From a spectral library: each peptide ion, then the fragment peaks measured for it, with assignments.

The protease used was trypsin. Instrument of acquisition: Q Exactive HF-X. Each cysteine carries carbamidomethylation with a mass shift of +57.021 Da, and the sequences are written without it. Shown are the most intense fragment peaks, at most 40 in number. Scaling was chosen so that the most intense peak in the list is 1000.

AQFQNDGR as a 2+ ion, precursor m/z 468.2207
110.071 : 178
115.636 : 59
120.081 : 284 immonium F
129.102 : 187
130.086 : 77
136.075 : 93
143.118 : 102
158.093 : 74 y1-NH3
166.050 : 176
171.112 : 76
172.108 : 99 a2
175.119 : 189 y1
183.076 : 470 b2-NH3
200.102 : 593 b2
209.509 : 501
231.113 : 90
232.139 : 685 y2
249.021 : 72
276.133 : 101 QF internal
347.167 : 110 b3
379.082 : 73
423.698 : 134 y7-H2O^2
444.182 : 104 y4-NH3
461.208 : 271 y4
571.253 : 105 b5-H2O
572.239 : 187 b5-NH3
589.266 : 358 b5
644.311 : 72
736.335 : 1000 y6
821.895 : 72
847.365 : 163 y7-NH3
P(correct): 99%